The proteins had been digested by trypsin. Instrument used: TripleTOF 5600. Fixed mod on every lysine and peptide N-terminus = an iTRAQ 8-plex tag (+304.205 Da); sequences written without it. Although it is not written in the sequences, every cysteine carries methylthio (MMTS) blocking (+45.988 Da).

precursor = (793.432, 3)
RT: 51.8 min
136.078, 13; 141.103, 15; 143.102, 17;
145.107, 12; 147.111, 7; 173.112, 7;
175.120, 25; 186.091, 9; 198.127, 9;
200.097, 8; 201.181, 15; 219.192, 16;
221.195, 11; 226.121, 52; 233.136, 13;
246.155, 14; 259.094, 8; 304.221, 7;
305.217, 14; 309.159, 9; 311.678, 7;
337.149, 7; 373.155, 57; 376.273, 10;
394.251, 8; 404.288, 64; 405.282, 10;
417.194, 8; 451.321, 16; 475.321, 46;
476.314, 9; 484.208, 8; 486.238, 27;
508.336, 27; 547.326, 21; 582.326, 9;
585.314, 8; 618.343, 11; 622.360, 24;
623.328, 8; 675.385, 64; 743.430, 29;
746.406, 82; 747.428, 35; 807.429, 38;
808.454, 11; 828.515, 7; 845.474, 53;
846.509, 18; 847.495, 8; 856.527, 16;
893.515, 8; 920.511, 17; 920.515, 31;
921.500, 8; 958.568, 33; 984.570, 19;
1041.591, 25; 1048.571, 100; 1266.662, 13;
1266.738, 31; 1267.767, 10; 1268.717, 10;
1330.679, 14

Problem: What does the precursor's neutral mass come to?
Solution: Taking the proton mass 1.00728 off the m/z and then multiplying by 3 gives 2377.274 Da.

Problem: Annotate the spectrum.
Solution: 175.120 (y1+) | 246.155 (y2+) | 547.326 (y5+) | 675.385 (y7+) | 746.406 (y8+) | 845.474 (y9+) | 958.568 (y10+) | 404.288 (b1+) | 475.321 (b2+) | 622.360 (b3+) | 807.429 (b5+) | 920.515 (b6+) | 1048.571 (b7+) | 743.430 (b5-CH4SO+) | 226.121 (internal-QP) | 373.155 (internal-PQM[+15.9949]) | 486.238 (internal-PQM[+15.9949]L)

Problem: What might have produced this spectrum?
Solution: VAM[+15.9949]ANIQPQM[+15.9949]LVAGATSIAR [99%]

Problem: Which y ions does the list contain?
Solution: y1, y2, y5, y7, y8, y9 and y10.